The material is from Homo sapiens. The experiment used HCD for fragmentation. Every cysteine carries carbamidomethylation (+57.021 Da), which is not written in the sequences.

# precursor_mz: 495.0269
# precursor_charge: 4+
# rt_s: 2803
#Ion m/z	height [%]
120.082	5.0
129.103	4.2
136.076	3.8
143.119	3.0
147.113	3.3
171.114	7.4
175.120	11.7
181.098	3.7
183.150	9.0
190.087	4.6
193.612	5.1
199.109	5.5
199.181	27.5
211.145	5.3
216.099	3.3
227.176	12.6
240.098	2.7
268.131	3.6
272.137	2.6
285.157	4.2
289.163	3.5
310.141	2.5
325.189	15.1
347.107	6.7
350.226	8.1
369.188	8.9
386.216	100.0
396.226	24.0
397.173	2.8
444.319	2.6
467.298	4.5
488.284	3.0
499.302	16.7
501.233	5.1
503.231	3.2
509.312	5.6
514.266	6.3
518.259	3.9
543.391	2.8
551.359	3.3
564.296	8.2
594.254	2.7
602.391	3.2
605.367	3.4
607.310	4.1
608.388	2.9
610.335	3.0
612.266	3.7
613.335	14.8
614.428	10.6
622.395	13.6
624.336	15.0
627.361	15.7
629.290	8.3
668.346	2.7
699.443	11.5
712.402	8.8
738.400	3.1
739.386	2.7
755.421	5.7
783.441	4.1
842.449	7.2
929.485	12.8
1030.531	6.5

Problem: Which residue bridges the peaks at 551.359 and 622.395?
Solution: Here the gap is 71.036, a match for alanine (A) with its residue mass of 71.037.

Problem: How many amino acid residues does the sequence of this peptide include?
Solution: A total of 18 residues.

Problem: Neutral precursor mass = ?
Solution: 1976.078 Da [(m/z − 1.00728) × 4].

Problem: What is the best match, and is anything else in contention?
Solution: LLPINAVEPTSSQQIPNR, 0.99

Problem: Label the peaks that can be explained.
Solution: 386.216 y3; 199.181 a2; 396.226 internal PINA; 499.302 y4; 627.361 y5; 325.189 internal PIN; 624.336 internal PINAVE; 622.395 b6; 929.485 y8; 227.176 b2; 175.120 y1; 183.150 internal LP-CO; 369.188 y3-NH3; 629.290 internal PTSSQQ; 564.296 y10^2; 171.114 internal AV; 842.449 y7; 1030.531 y9; 755.421 y6; 199.109 internal PT; 211.145 internal LP; 501.233 internal PTSSQ; 193.612 y3^2; 285.157 internal NAV; 181.098 internal PT-H2O; 289.163 y2; 605.367 b6-NH3; 216.099 internal SQ; 551.359 b5; 738.400 y6-NH3; 143.119 internal AV-CO; 610.335 y5-NH3; 272.137 y2-NH3

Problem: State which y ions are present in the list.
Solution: y1, y2, y3, y4, y5, y6, y7, y8, y9 and y10.

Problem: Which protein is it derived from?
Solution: Probable methyltransferase-like protein 25 (METTL25, Q8N6Q8), residues 317 to 334.

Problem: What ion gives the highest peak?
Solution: m/z 386.216 is identified as y3, representing the last 3 residues (PNR), charge 1+.

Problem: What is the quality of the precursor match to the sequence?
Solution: Error in ppm: +4.7 (calculated m/z 495.0245).